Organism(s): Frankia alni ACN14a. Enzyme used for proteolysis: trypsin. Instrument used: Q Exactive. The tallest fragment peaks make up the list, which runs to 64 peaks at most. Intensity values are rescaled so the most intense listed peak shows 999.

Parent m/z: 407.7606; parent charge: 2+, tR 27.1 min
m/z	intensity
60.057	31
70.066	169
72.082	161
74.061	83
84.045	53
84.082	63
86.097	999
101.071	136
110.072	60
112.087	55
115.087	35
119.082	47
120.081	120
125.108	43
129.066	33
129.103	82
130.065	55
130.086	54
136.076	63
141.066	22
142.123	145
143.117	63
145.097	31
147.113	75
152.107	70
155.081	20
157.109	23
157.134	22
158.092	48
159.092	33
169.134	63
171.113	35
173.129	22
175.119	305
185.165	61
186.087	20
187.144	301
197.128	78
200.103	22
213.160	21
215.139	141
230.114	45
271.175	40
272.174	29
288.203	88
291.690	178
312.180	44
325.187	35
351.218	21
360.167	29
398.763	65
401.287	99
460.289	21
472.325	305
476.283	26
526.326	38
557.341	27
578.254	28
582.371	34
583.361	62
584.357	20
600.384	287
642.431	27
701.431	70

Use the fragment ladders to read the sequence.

For the precursor at m/z 407.7606 in charge state 2+, the neutral mass is 813.507 Da.

With water plus a proton (19.018) as the starting point, the y ladder from the C-terminus reads:
y1 175.119: +156.101 = R
y2 288.203: +113.084 = L/I
y3 401.287: +113.084 = L/I
y4 472.325: +71.038 = A
y5 600.384: +128.059 = Q
y6 701.431: +101.047 = T
Gap between the last y ion and the whole peptide (MH+): 113.08 = L/I

matched_peptide = LTQAIIR; calculated_mass = 813.507 Da. These steps cannot tell L from I.

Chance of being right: 0.99
Matched peaks: 175.12 (y(1)) | 288.20 (y(2)) | 401.29 (y(3)) | 472.33 (y(4)) | 600.38 (y(5)) | 701.43 (y(6)) | 351.22 (y(6)^2) | 215.14 (b(2)) | 157.11 (y(1)-H2O) | 158.09 (y(1)-NH3) | 271.18 (y(2)-NH3) | 583.36 (y(5)-NH3) | 197.13 (b(2)-H2O) | 325.19 (b(3)-H2O) | 187.14 (a(2)) | 200.10 (int(QA)) | 230.11 (int(TQ)) | 74.06 (immonium T) | 84.05 (immonium Q-NH3) | 86.10 (immonium L/I) | 101.07 (immonium Q) | 112.09 (immonium R-NH3)